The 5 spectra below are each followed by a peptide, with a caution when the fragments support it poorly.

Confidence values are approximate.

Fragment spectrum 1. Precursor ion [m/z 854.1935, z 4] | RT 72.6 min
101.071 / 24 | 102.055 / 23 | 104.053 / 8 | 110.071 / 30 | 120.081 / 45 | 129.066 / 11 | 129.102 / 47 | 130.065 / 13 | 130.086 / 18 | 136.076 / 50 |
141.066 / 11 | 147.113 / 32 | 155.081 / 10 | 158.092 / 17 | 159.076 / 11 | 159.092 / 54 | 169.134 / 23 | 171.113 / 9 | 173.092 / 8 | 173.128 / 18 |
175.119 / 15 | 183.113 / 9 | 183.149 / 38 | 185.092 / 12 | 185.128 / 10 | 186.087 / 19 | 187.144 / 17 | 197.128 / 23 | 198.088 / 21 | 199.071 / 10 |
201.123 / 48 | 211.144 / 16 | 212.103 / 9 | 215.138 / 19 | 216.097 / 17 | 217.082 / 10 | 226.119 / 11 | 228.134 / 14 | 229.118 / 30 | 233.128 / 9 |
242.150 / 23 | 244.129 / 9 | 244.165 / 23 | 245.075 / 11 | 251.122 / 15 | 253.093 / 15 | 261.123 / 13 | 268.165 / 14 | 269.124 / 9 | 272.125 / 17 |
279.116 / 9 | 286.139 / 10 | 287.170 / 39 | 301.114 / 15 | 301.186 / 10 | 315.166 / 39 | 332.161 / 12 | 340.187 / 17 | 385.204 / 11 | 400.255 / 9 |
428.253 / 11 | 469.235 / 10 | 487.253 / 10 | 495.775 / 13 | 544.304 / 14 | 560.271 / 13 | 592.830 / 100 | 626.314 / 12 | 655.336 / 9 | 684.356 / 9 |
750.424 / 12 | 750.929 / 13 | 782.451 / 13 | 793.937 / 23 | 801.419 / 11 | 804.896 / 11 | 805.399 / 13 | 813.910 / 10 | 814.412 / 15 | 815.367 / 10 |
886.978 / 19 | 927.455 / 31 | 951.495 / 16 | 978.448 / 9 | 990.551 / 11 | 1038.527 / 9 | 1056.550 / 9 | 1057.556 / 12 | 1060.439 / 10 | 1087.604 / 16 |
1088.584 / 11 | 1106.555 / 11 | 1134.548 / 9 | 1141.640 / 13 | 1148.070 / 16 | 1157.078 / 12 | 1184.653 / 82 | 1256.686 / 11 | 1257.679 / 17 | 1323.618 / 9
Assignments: y1+ +K = 147.113 | y7+ = 782.451 | y9+ +HA = 990.551 | y9++ = 495.775 | y10+ +P = 1087.604 | y10++ = 544.304 | y11+ +P = 1184.653 | y11++ = 592.830 | y14++ +TTL = 750.424 | y15++ +S = 793.937 | y16++ +W = 886.978 | y17++ +E = 951.495 | b2+ +AS = 159.076 | b3+ +G = 216.097 | b4+ +V = 315.166 | b5+ +I = 428.253 | b9+ = 801.419 | y1-H2O+ = 129.102 | y1-NH3+ = 130.086 | b2-H2O+ = 141.066 | b3-H2O+ = 198.088 | b8-H2O+ = 655.336 | a4+ = 287.170 | a5+ = 400.255 | int SGV-H2O = 226.119 | int SGV = 244.129 | int GPI = 268.165 | int NGP = 269.124 | int ENG = 301.114 | int PIE = 340.187 | Q immonium = 101.071 | E immonium = 102.055 | H immonium = 110.071 | W immonium = 159.092 | y14++ M+1 = 750.929
What it could be: {"ASGVISGTQLSENGPIEWSTTLPPHAHLSQGLK isolated at M+1": "80%", "ASGVISGTQLSEN[Deamidated]GPIEWSTTLPPHAHLSQGLK": "10%"}

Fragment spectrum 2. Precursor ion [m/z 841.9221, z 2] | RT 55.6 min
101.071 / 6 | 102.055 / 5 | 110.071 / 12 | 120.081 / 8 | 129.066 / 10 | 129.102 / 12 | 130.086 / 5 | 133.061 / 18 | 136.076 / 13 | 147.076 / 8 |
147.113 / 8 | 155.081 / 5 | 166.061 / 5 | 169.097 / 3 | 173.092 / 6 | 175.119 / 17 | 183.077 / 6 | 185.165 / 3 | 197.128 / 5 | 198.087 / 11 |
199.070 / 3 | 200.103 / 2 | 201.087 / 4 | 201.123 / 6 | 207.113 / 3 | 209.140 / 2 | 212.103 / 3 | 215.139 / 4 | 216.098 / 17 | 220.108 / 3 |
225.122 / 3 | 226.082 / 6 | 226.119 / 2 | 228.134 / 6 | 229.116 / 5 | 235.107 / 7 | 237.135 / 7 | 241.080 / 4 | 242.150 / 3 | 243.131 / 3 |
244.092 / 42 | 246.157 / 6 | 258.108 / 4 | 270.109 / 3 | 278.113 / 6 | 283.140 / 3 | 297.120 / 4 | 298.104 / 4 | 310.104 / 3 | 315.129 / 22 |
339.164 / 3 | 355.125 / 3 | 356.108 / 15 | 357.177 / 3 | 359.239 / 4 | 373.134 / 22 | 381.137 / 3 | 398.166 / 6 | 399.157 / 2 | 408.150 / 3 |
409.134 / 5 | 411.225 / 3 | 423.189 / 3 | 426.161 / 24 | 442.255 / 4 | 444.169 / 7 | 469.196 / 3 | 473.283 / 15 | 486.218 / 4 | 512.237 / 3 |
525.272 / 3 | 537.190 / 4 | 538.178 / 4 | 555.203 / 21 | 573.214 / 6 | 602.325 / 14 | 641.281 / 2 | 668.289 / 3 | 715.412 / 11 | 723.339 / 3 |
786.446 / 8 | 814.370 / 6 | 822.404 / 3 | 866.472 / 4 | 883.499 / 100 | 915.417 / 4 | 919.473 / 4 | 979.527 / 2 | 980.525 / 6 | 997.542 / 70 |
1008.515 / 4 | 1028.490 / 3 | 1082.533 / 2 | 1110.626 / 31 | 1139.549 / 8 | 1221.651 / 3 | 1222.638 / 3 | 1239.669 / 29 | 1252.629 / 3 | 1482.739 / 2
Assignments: y1+ +R = 175.119 | y2+ +A = 246.157 | y3+ +L = 359.239 | y4+ +N = 473.283 | y5+ +E = 602.325 | y6+ +L = 715.412 | y7+ +A = 786.446 | y8+ +P = 883.499 | y8++ = 442.255 | y9+ +N = 997.542 | y10+ +I = 1110.626 | y11+ +E = 1239.669 | b2+ +EA = 201.087 | b3+ +N = 315.129 | b4+ +Q[Deamidated] = 444.169 | b5+ +E = 573.214 | y8-NH3+ = 866.472 | y9-H2O+ = 979.527 | y11-H2O+ = 1221.651 | y11-NH3+ = 1222.638 | b2-H2O+ = 183.077 | b3-H2O+ = 297.120 | b3-NH3+ = 298.104 | b4-H2O+ = 426.161 | b5-H2O+ = 555.203 | b6-H2O+ = 668.289 | a1+ = 102.055 | a2+ = 173.092 | int PA = 169.097 | int NP = 212.103 | int NQ[Deamidated]-CO = 216.098 | int IN = 228.134 | int NQ[Deamidated] = 244.092 | int NPA = 283.140 | int EIN-H2O = 339.164 | int NQ[Deamidated]E-H2O = 355.125 | int EIN = 357.177 | int NQ[Deamidated]E = 373.134 | int PALE = 411.225 | int NQ[Deamidated]EI = 486.218
What it could be: {"EANQ[Deamidated]EINPALENLAR": "95%"}

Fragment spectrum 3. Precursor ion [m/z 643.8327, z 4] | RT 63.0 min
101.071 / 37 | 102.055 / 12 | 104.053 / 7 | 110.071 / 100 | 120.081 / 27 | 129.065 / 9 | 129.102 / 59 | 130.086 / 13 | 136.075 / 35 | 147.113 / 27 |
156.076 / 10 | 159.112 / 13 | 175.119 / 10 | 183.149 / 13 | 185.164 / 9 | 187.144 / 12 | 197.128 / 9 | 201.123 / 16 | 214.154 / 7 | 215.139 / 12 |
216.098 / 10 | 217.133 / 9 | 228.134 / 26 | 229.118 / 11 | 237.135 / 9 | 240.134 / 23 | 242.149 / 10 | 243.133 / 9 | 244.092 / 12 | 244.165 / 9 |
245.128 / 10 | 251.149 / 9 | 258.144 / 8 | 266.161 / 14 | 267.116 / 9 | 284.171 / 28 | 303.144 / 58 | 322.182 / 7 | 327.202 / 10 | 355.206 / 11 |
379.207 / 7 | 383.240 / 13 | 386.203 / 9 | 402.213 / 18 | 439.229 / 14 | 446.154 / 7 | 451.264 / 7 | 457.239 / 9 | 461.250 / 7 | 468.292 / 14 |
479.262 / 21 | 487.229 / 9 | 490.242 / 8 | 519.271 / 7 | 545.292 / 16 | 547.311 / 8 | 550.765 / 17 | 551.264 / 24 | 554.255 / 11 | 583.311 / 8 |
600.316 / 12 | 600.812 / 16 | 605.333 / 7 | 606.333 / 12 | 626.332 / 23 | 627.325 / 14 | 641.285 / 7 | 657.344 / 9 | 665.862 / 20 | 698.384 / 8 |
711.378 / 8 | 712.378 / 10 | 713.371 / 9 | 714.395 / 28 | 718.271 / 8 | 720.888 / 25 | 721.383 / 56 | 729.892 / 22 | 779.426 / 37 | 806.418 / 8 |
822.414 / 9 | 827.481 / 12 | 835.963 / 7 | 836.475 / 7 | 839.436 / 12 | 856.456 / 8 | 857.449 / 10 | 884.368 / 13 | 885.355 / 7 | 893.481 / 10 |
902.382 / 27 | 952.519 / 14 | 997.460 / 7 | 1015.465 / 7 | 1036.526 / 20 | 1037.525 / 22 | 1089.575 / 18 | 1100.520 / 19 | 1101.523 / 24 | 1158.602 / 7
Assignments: y1+ +K = 147.113 | y2+ +H = 284.171 | y3+ +A = 355.206 | y4+ +L = 468.292 | y6+ +QD = 711.378 | y7+ +Q = 839.436 | y8+ +L = 952.519 | y9+ +H = 1089.575 | y9++ = 545.292 | y11++ +LQ = 665.862 | y12++ +Q = 729.892 | y13++ +V = 779.426 | y14++ +L = 835.963 | y15++ +D = 893.481 | b2+ +EK = 258.144 | b3+ +Q = 386.203 | b4+ +A = 457.239 | b8+ = 902.382 | b9+ +L = 1015.465 | y1-H2O+ = 129.102 | y1-NH3+ = 130.086 | y2-H2O+ = 266.161 | y4-NH3+ = 451.264 | y7-NH3+ = 822.414 | y10-H2O++ = 600.316 | y10-NH3++ = 600.812 | y11-NH3++ = 657.344 | y12-H2O++ = 720.888 | y12-NH3++ = 721.383 | b2-H2O+ = 240.134 | b4-H2O+ = 439.229 | b5-H2O+ = 554.255 | b6-H2O+ = 641.285 | b8-H2O+ = 884.368 | b8-NH3+ = 885.355 | b9-H2O+ = 997.460 | a1+ = 102.055 | int DL-CO = 201.123 | int QL-CO = 214.154 | int SQ = 216.098 | int VQ = 228.134 | int DL = 229.118 | int QL = 242.149 | int QD = 244.092 | int HL = 251.149 | int LQH = 379.207 | int N[Deamidated]SQD = 446.154 | Q immonium = 101.071 | H immonium = 110.071
What it could be: {"EKQAN[Deamidated]SQDLVQLQHLQQDLAHK": "95%"}

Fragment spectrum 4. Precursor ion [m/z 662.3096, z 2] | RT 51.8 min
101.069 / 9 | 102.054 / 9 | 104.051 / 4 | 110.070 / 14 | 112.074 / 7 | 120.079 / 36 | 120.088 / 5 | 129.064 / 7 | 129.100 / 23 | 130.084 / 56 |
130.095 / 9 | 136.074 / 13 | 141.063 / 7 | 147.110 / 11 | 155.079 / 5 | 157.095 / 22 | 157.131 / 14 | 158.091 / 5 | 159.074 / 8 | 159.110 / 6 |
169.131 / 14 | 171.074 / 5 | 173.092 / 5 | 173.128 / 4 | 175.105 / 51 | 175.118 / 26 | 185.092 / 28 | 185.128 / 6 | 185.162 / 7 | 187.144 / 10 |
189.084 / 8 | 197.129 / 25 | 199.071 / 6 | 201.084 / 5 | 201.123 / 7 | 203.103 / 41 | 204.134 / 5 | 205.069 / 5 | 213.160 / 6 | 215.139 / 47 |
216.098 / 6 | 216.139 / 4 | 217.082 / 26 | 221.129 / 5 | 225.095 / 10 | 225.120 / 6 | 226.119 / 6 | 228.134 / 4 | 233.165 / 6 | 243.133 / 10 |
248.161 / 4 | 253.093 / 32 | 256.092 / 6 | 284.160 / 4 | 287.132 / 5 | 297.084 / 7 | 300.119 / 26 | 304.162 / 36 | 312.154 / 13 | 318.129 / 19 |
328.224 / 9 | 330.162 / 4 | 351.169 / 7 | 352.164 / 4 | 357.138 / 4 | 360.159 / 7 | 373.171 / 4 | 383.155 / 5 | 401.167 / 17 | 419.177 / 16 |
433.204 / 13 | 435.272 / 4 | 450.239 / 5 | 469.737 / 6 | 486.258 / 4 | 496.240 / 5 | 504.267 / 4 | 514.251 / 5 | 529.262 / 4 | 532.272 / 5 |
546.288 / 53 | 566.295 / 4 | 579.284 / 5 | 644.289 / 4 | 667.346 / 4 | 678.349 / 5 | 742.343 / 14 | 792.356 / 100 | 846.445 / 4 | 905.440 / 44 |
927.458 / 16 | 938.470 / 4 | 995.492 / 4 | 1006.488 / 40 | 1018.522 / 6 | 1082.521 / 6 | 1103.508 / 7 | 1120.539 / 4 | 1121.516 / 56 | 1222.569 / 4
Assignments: y1+ +R = 175.118 | y2+ +E = 304.162 | y3+ +E = 433.204 | y4+ +L = 546.288 | y6+ +MD = 792.356 | y7+ +L = 905.440 | y8+ +T = 1006.488 | y9+ +N[Deamidated] = 1121.516 | y10+ +T = 1222.569 | b2+ +TT = 203.103 | b3+ +N[Deamidated] = 318.129 | b4+ +T = 419.177 | y1-NH3+ = 158.091 | y2-NH3+ = 287.132 | y4-NH3+ = 529.262 | y5-NH3+ = 644.289 | y9-H2O+ = 1103.508 | b2-H2O+ = 185.092 | b3-H2O+ = 300.119 | b4-H2O+ = 401.167 | b5-H2O+ = 514.251 | a2+ = 175.105 | int TL-CO = 187.144 | int TL-H2O = 197.129 | int TN[Deamidated]-H2O = 199.071 | int TL = 215.139 | int TN[Deamidated] = 217.082 | int LE = 243.133 | int LMD = 360.159 | E immonium = 102.054 | M immonium = 104.051
What it could be: {"TTN[Deamidated]TLMDLEER": "99%"}

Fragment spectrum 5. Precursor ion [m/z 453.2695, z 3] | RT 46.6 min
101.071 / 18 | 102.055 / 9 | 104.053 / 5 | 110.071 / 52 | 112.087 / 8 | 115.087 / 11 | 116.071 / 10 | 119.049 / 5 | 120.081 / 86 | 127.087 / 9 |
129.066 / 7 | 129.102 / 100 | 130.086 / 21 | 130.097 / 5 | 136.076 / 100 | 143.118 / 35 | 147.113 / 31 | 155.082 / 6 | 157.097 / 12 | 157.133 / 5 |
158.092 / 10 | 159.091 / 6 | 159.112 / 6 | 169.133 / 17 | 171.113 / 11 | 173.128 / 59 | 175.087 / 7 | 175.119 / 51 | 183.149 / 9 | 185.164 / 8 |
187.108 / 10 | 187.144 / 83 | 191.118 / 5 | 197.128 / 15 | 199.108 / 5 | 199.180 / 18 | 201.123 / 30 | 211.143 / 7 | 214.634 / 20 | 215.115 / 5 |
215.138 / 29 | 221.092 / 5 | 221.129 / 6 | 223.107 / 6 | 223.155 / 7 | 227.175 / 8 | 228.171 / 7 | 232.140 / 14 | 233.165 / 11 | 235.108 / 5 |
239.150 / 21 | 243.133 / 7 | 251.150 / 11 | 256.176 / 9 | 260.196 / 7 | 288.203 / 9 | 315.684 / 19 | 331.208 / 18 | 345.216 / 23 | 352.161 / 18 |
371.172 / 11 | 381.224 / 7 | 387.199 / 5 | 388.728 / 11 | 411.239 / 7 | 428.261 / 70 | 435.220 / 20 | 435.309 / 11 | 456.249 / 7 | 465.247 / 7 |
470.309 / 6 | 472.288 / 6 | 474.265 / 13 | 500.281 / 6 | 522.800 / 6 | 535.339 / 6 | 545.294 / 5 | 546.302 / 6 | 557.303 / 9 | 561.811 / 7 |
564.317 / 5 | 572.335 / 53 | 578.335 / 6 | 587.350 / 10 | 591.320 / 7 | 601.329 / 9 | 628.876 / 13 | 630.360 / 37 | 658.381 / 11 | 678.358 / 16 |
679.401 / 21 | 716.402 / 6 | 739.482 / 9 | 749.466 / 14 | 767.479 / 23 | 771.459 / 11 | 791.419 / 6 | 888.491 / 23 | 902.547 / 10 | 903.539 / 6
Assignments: y1+ +R = 175.119 | y2+ +G = 232.140 | y3+ +V = 331.208 | y4+ +P = 428.261 | y4++ = 214.634 | y5+ +Y = 591.320 | y6+ +S = 678.358 | y8+ +PI = 888.491 | y9++ +R = 522.800 | y10++ +V = 572.335 | y11++ +L = 628.876 | b2+ +TL = 215.138 | b4+ +VR = 470.309 | b7+ +PIS = 767.479 | y1-NH3+ = 158.092 | y2-NH3+ = 215.115 | y4-NH3+ = 411.239 | b2-H2O+ = 197.128 | b7-H2O+ = 749.466 | a2+ = 187.144 | a7+ = 739.482 | precursor++ = 679.401 | R-NH3 immonium = 112.087 | Y immonium = 136.076
What it could be: {"TLVRPISYPVGR": "99%"}

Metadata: Organism(s): Drosophila melanogaster. For digestion, trypsin was used. Mass spectrometer Q Exactive, fragmentation HCD.